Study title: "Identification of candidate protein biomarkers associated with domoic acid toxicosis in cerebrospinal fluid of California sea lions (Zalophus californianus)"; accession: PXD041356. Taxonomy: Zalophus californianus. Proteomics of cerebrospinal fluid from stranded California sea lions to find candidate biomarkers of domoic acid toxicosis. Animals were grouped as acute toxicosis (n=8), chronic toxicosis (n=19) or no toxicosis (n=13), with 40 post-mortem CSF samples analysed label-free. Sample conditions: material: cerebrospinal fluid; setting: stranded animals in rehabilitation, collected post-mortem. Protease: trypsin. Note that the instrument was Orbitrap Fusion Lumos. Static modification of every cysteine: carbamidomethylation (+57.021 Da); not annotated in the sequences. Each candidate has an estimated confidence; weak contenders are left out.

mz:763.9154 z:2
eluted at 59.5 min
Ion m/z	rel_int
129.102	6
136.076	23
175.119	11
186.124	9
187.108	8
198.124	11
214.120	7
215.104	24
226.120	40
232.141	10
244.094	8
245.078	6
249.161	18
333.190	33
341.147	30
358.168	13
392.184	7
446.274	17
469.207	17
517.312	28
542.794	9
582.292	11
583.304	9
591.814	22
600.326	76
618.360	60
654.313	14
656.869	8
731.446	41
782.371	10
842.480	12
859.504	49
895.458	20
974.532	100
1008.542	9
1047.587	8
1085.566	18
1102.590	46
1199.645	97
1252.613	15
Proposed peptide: VDLPQDQLTAITGR
Estimated probability: 99%
Modified residues: none; Molecular formula: C65H111N19O23; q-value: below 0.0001; Precursor neutral mass: 1525.816 Da; Residues whose order the peaks leave open: V1-D2
Labelled peaks: y9 974.53, y11 1199.65, y11 2+ 600.33, y6 618.36, y8 859.50, y10 1102.59, y7 731.45, int PQ 226.12, y3 333.19, int PQD 341.15, y5 517.31, b2 215.10, y11-NH3 2+ 591.81, y10-NH3 1085.57, int PQDQ 469.21, y4 446.27, y8-NH3 842.48, y1 175.12, int PQDQL 582.29, int PQ-CO 198.12, y2 232.14, y10-H2O 2+ 542.79, a2 187.11, y12 2+ 656.87, int QD 244.09
Probably mixed in: LYDELLQSYQEK/2 at m/z 764.88, with b3 392.18, y5 654.31, y6 782.37, y7 895.46, y8 1008.54, y10 1252.61